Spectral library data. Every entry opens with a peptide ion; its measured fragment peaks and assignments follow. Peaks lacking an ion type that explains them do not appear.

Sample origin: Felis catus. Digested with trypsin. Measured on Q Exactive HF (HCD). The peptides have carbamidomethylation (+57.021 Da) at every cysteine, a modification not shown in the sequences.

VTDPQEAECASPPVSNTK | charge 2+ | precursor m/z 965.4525
147.112 | 14 <y_1+>
183.113 | 4 <b_2-H2O+>
201.123 | 9 <b_2+>
248.160 | 7 <y_2+>
294.182 | 4 <int PPV>
298.140 | 7 <b_3-H2O+>
329.145 | 7 <int QEA>
337.152 | 21 <int PQE-H2O>
341.145 | 9 <int DPQ>
355.162 | 36 <int PQE>
362.203 | 4 <y_3+>
381.213 | 9 <int SPPV>
449.238 | 26 <y_4+>
470.189 | 9 <int DPQE>
645.358 | 12 <y_6+>
725.383 | 12 <y_7-NH3+>
742.411 | 100 <y_7+>
807.872 | 7 <y_15++>
829.445 | 20 <y_8+>
900.474 | 10 <y_9+>
1060.509 | 15 <y_10+>
1189.553 | 16 <y_11+>
1260.591 | 18 <y_12+>
1389.623 | 10 <y_13+>
Certainty: 99%

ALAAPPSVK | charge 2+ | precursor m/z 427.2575
60.045 | 4 <immonium S>
70.066 | 21 <immonium P>
72.082 | 29 <immonium V>
84.081 | 24 <immonium K-NH3>
86.097 | 100 <immonium L/I>
101.108 | 2 <immonium K>
129.102 | 48 <y_1-H2O+>
130.086 | 37 <y_1-NH3+>
147.113 | 75 <y_1+>
157.134 | 60 <a_2+>
185.129 | 29 <b_2+>
228.170 | 5 <a_3+>
246.181 | 45 <y_2+>
256.165 | 10 <b_3+>
264.162 | 4 <y_5++>
266.150 | 3 <int APP>
284.159 | 6 <int PSV>
381.214 | 2 <int PPSV>
430.267 | 8 <y_4+>
509.307 | 5 <y_5-H2O+>
527.319 | 36 <y_5+>
598.356 | 4 <y_6+>
669.393 | 6 <y_7+>
Certainty: 99%

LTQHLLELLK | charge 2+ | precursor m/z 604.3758
84.045 | 14 <immonium E-H2O>
84.082 | 32 <immonium K-NH3>
86.097 | 100 <immonium L/I>
101.071 | 26 <immonium Q>
101.108 | 2 <immonium K>
102.055 | 4 <immonium E>
110.072 | 34 <immonium H>
129.102 | 46 <y_1-H2O+>
130.086 | 44 <y_1-NH3+>
147.113 | 63 <y_1+>
187.144 | 18 <a_2+>
197.129 | 11 <b_2-H2O+>
199.181 | 6 <int LL-CO>
212.103 | 2 <int TQ-H2O>
215.139 | 10 <b_2+>
223.155 | 6 <int HL-CO>
227.176 | 6 <int LL>
230.114 | 5 <int TQ>
242.186 | 4 <y_2-H2O+>
243.133 | 8 <int LE>
251.150 | 11 <int HL>
260.197 | 23 <y_2+>
266.124 | 5 <int QH>
325.186 | 4 <b_3-H2O+>
349.161 | 1 <int TQH-H2O>
356.219 | 15 <int LLE>
364.235 | 4 <int HLL>
367.172 | 6 <int TQH>
373.281 | 10 <y_3+>
379.209 | 5 <int QHL>
418.237 | 2 <b_7++>
433.280 | 14 <y_7++>
452.262 | 9 <a_4+>
462.247 | 2 <b_4-H2O+>
469.302 | 6 <int LLEL>
480.257 | 14 <b_4+>
484.312 | 2 <y_4-H2O+>
488.305 | 9 <y_8-H2O++>
488.798 | 11 <y_8-NH3++>
493.276 | 12 <int HLLE>
502.323 | 10 <y_4+>
547.833 | 6 <y_9++>
565.345 | 6 <a_5+>
575.330 | 2 <b_5-H2O+>
576.319 | 3 <b_5-NH3+>
593.340 | 17 <b_5+>
615.409 | 16 <y_5+>
706.428 | 7 <b_6+>
728.492 | 16 <y_6+>
807.469 | 3 <a_7+>
817.453 | 5 <b_7-H2O+>
835.469 | 25 <b_7+>
865.553 | 17 <y_7+>
948.551 | 8 <b_8+>
976.576 | 4 <y_8-NH3+>
993.605 | 3 <y_8+>
Certainty: 99%

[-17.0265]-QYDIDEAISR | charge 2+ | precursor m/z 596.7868
84.045 | 5 <a_1+>
86.097 | 100 <immonium L/I>
88.040 | 7 <immonium D>
101.071 | 17 <immonium Q>
136.076 | 44 <immonium Y>
173.128 | 2 <int IS-CO>
175.119 | 24 <y_1+>
183.113 | 3 <int IS-H2O>
201.088 | 2 <int EA>
201.124 | 25 <int IS>
229.120 | 2 <int DI>
245.077 | 8 <int DE>
245.128 | 34 <y_2-NH3+>
247.108 | 23 <a_2+>
262.152 | 28 <y_2+>
275.102 | 16 <b_2+>
316.114 | 13 <int DEA>
375.235 | 9 <y_3+>
390.129 | 13 <b_3+>
446.273 | 25 <y_4+>
557.297 | 4 <y_5-H2O+>
575.318 | 28 <y_5+>
672.329 | 2 <y_6-H2O+>
690.342 | 64 <y_6+>
803.424 | 5 <y_7+>
Certainty: 99%